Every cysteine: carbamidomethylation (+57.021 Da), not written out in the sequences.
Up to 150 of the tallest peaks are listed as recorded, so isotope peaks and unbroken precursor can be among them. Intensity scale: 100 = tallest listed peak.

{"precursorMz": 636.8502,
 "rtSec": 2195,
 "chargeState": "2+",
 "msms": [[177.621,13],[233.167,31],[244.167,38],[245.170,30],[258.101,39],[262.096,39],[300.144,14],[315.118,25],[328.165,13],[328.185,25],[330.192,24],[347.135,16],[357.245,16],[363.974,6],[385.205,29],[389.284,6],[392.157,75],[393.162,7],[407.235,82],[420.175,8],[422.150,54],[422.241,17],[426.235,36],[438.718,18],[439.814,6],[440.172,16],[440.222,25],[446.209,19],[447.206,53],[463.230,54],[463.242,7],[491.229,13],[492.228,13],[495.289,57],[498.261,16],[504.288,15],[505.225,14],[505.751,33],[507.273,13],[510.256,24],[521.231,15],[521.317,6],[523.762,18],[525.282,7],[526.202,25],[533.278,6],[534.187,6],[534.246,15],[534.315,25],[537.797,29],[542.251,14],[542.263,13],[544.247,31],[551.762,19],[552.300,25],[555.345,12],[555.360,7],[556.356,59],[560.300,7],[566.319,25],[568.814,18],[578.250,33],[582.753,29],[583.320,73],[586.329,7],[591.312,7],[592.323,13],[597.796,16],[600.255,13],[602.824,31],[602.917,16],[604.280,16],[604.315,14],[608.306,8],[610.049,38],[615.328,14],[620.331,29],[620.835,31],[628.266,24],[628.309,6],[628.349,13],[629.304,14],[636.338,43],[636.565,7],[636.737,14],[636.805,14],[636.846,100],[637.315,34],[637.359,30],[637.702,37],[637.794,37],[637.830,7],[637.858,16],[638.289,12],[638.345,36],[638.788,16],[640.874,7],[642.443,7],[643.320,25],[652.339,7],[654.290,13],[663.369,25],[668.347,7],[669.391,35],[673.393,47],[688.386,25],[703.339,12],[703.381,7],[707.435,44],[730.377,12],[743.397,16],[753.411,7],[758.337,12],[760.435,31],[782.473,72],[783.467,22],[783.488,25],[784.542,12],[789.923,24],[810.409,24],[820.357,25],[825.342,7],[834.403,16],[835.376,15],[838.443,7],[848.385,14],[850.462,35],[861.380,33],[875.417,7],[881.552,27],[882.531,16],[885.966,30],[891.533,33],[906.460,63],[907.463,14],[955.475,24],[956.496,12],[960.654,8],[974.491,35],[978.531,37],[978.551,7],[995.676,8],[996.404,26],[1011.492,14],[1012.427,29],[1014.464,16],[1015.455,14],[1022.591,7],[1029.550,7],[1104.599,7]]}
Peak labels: 244.167 -> y2 +PK, 357.245 -> y3 +L, 555.345 -> y5 +PT, 669.391 -> y6 +N, 782.473 -> y7 +I, 881.552 -> y8 +V, 392.157 -> b3 +YNN, 491.229 -> b4 +V, 604.315 -> b5 +I, 1029.550 -> b9, 978.551 -> y9-NH3, 463.230 -> a4, 628.349 -> parent-NH3(2+), 393.162 -> b3 13C
Best match: YNNVINPTLPK (0.70); anything else (0.30)
Neutral mass: 1271.686 Da

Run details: Taxonomy: Bos taurus. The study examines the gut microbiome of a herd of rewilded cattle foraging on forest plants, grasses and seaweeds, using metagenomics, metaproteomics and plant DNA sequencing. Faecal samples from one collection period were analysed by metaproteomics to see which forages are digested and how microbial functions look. The sample: material: feces; setting: rewilded free-ranging herd, forest and coastal foraging; extract: microbial cell protein, in-gel tryptic digest. Protein digestion was performed with trypsin. Analysis was carried out on timsTOF Pro.